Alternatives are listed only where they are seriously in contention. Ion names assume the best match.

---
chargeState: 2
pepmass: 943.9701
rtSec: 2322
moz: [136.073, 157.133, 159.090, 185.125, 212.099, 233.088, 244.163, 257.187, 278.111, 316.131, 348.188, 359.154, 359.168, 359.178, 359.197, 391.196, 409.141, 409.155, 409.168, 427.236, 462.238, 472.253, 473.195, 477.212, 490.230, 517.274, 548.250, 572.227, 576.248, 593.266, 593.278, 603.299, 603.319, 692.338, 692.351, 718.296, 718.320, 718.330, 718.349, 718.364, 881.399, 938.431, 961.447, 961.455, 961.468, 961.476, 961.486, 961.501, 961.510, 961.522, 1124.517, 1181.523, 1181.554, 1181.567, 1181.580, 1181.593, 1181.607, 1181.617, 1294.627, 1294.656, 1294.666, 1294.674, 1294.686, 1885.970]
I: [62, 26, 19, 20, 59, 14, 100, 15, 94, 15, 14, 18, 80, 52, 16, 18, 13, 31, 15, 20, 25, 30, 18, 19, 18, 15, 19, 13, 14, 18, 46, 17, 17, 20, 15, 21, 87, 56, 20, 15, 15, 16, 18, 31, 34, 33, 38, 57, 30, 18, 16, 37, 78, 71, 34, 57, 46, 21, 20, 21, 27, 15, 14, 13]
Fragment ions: 244.163 y2, 718.320 internal-PNFIMD, 359.168 internal-PNF, 1181.567 y10, 136.073 imm. Y, 359.178 internal-NMI, 593.278 b5, 961.486 y8, 409.155 internal-YNM, 472.253 y8-H2O++, 157.133 a2, 462.238 b4, 1294.656 y11, 185.125 b2, 473.195 y4-NH3, 490.230 y4, 391.196 internal-IYN, 603.299 internal-PNFIM, 603.319 y5, 359.197 y3, 1124.517 y9, 348.188 b3, 576.248 b5-NH3
Ranked matches:
1. AIYNMIGYPNFIMDPK | 0.99
Molecular formula: C88H131N19O23S2
Error: +7.9 ppm
Intensity explained: 43%
Bonds covered: 11 of 15
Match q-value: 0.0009
Observed mass: 1885.926 Da

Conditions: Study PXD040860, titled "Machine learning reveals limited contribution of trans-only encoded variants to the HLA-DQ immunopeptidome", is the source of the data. The specimen is from Homo sapiens. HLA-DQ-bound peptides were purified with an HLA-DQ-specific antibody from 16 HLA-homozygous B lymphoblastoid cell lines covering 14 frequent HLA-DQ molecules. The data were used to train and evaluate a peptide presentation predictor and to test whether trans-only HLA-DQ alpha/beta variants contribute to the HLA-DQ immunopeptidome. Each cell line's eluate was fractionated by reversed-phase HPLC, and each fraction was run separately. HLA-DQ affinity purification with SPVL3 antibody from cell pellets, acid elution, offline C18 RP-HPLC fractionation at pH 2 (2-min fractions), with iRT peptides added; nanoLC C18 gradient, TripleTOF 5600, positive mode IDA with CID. Sample details: run type: fraction series; strain: IHW09013; material: HLA-homozygous B lymphoblastoid cells; medium: RPMI with 15% fetal bovine serum and sodium pyruvate; extract: HLA-DQ-bound peptides (SPVL3 antibody affinity eluate); fraction: RP-HPLC fraction 26. Sample preparation did not include digestion with a protease. Note that the instrument was TripleTOF 5600.